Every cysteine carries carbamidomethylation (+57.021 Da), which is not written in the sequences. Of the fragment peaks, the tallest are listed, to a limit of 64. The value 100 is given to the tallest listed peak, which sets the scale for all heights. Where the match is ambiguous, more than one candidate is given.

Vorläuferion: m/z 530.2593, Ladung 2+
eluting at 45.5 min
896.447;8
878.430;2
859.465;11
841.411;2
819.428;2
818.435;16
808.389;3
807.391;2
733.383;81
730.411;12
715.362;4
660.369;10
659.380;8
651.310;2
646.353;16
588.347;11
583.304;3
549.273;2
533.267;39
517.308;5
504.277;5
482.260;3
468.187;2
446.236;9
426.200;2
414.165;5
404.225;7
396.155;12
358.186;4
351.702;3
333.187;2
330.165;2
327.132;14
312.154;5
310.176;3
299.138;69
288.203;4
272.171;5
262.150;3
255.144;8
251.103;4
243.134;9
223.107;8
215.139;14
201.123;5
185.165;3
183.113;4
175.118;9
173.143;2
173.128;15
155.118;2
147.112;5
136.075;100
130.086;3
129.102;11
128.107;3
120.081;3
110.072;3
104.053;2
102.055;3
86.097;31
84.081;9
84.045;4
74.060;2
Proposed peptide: YYSISSSPR (prob. 99%)
PTMs: none
Formula: C47H70N12O16
Share of listed intensity explained: 68%
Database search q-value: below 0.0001
Labelled peaks:
86.10 → Imm-L/I
136.08 → Imm-Y
173.13 → int(SI-CO)
175.12 → y1+
183.11 → int(SI-H2O)
201.12 → int(SI)
223.11 → int(YS-CO)
251.10 → int(YS)
255.14 → y2-NH3+
272.17 → y2+
299.14 → a2+
327.13 → b2+
358.19 → y7-H2O++
396.16 → b3-H2O+
414.17 → b3+
446.24 → y4+
533.27 → y5+
646.35 → y6+
733.38 → y7+
878.43 → y8-H2O+
896.45 → y8+

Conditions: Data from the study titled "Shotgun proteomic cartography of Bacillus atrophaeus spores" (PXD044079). The sample originates from Bacillus atrophaeus ATCC 9372. Recorded for this sample: strain: ATCC 9372; material: spores; extract: SDS-PAGE single band, trypsin digest. Digestion protease: trypsin. Instrument for these spectra: Q Exactive HF.